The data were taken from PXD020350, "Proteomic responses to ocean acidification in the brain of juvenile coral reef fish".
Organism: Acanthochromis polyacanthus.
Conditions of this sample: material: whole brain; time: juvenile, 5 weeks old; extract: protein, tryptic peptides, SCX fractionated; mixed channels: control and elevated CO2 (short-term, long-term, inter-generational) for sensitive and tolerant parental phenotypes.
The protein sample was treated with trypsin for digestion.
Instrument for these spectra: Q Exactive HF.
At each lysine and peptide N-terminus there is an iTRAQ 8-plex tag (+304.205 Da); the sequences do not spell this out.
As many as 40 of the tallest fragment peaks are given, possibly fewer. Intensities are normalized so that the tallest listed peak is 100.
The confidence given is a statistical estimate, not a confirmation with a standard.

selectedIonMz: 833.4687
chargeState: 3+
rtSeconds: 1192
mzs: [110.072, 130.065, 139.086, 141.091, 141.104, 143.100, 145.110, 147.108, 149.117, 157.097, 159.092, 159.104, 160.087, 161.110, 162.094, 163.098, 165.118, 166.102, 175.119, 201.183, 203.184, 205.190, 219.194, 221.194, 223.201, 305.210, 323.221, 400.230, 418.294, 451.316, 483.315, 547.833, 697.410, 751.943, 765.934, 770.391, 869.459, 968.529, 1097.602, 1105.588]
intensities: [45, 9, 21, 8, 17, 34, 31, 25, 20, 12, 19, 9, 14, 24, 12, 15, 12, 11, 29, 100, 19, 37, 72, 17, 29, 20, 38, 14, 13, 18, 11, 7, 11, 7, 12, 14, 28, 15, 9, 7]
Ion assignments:
mz,ion
175.12,y1
400.23,y4
770.39,y7
869.46,y8
968.53,y9
1105.59,y10
418.29,b1
483.32,b3 2+
547.83,b4 2+
697.41,b7 2+
765.93,b8 2+
110.07,imm H
305.21,cleaved tag
Possible peptides: {"LKDEVAEHVVNQQPGAR": "99%"}
Calculated mass: 2497.3862 Da | Mass error: -0.8 ppm | Bond coverage: 9 of 16 | Neutral mass: 2497.384 Da